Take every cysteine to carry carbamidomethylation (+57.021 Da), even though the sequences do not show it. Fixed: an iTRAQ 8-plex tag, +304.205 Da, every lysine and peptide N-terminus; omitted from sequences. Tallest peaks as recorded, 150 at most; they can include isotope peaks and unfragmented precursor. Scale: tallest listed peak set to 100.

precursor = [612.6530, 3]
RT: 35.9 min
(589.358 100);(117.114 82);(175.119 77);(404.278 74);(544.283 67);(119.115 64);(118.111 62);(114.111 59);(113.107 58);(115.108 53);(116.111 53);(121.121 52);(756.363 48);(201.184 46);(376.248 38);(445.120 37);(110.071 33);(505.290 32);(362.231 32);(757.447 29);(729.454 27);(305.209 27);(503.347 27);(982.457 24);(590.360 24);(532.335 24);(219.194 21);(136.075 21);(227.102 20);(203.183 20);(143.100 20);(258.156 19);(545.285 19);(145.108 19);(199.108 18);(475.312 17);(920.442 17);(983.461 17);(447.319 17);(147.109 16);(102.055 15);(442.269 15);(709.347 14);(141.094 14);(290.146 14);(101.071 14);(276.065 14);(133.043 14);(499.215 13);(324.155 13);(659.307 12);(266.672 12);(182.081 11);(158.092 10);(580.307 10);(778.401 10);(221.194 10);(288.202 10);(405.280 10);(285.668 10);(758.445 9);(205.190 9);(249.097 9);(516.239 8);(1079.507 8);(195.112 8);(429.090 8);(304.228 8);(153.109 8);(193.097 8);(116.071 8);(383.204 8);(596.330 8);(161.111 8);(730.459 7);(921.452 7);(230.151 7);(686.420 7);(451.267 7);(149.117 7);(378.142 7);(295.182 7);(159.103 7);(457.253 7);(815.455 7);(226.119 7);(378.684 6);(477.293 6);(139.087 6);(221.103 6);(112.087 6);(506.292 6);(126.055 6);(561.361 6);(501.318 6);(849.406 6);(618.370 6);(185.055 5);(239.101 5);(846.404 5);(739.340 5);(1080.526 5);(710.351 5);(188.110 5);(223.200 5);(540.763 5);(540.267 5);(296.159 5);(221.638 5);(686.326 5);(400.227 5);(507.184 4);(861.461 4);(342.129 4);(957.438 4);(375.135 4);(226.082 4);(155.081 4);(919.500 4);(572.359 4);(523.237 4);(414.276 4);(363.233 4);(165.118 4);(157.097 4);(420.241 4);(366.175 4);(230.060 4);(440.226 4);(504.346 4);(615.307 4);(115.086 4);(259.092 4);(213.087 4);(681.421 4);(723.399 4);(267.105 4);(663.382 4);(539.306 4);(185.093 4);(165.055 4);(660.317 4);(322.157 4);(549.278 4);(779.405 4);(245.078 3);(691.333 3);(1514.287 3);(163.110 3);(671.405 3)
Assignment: GLGGPAPPEPDSGPQR
Estimated confidence: very strong
Modified residues: only the fixed ones
Elemental formula: C72[13C]7H126N23[15N]O26
Theoretical neutral mass: 1834.9480 Da
Precursor mass error: -5.9 ppm
Explained intensity: 54%
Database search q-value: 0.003
Precursor neutral mass: 1834.937 Da
Residues the ladder does not order: P8-E9, P14-Q15
Peaks accounted for: 101.071 imm(Q), 102.055 imm(E), 112.087 imm(R-NH3), 113.107 tag reporter, 114.111 tag reporter, 115.108 tag reporter, 116.111 tag reporter, 117.114 tag reporter, 118.111 tag reporter, 119.115 tag reporter, 121.121 tag reporter, 158.092 y1-NH3+, 175.119 y1+, 226.119 int GPA, 305.209 tag ion, 324.155 int PPE, 342.129 int EPD, 362.231 b1+, 363.233 b1+ 13C, 378.684 y7++, 383.204 y3-NH3+, 400.227 y3+, 440.226 y4-NH3+, 447.319 a2+, 457.253 y4+, 475.312 b2+, 532.335 b3+, 540.267 y10++, 540.763 y10++ 13C, 544.283 y5+, 545.285 y5+ 13C, 561.361 a4+, 589.358 b4+, 590.360 b4+ 13C, 615.307 y12-H2O++, 659.307 y6+, 660.317 y6+ 13C, 686.420 b5+, 729.454 a6+, 730.459 a6+ 13C, 739.340 y7-NH3+, 756.363 y7+, 757.447 b6+, 758.445 b6+ 13C, 982.457 y9+, 983.461 y9+ 13C, 1079.507 y10+, 1080.526 y10+ 13C
Probably co-isolated: AEIQDQHEEYIR [z=3] - 288.202 y2+, 451.267 y3+, 505.290 b2+, 580.307 y4+, 618.370 b3+, 709.347 y5+, 846.404 y6+, 861.461 b5+

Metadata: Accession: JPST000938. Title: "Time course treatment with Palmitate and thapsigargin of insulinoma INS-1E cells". This sample is of Rattus rattus origin. Recorded for this sample: material: INS-1E insulinoma cells; strain: INS-1E. Protein cleavage by trypsin. Mass spectrometer LTQ Orbitrap Velos, fragmentation HCD.